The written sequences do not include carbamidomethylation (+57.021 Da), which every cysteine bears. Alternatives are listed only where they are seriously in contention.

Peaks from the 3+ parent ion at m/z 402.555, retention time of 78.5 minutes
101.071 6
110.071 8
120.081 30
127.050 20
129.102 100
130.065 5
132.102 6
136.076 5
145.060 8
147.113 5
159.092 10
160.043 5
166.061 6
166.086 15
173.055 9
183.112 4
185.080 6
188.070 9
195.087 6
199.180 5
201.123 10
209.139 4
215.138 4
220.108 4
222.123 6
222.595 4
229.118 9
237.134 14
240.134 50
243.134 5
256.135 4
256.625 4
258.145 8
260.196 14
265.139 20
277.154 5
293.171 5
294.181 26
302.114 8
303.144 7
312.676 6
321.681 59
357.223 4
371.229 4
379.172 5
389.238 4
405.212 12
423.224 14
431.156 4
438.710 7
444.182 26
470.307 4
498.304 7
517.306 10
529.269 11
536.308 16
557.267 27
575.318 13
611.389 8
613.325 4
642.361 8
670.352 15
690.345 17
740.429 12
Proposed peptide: GDDRLLIEKF
Confidence: 0.99
Chemical formula: C54H88N14O17; Share of listed intensity explained: 32%; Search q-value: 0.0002; Taxon: Homo sapiens; Measured neutral mass: 1204.643 Da; Stretches of unproven order: G1-D2, D3-R4
What each peak is:
120.08 imm. F
145.06 a2
166.09 y1
173.06 b2
222.60 b4++
277.15 y2-NH3
294.18 y2
371.23 internal IEK
405.21 y3-H2O
423.22 y3
444.18 b4
498.30 internal DRLL
517.31 y8++
529.27 a5
536.31 y4
557.27 b5
642.36 a6
670.35 b6

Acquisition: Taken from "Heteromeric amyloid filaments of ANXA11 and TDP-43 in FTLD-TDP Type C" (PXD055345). Organism(s): Homo sapiens. Sample details: material: prefrontal cortex, sarkosyl-insoluble filament extract; clinical group: FTLD-TDP type C; extract: sarkosyl-insoluble, chymotrypsin digest; fraction: 2. Cleaved with chymotrypsin. Tandem mass spectra were obtained on Q Exactive Plus by means of HCD fragmentation.